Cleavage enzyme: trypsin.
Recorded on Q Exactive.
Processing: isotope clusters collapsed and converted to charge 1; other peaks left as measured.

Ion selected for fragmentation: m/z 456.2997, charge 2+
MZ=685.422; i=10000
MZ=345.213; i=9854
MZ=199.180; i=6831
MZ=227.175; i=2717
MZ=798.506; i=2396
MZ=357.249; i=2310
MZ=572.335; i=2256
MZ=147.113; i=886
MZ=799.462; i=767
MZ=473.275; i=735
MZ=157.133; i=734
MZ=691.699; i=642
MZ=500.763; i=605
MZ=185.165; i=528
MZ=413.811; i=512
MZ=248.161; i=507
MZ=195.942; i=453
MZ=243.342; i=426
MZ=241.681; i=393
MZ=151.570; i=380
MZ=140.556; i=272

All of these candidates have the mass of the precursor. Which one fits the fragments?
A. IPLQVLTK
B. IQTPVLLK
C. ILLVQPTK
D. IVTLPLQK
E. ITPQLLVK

C; ILLVQPTK.

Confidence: 99%
Explained peaks: 147.113 -> y1 | 199.180 -> a2 | 227.175 -> b2 | 248.161 -> y2 | 345.213 -> y3 | 473.275 -> y4 | 572.335 -> y5 | 685.422 -> y6 | 798.506 -> y7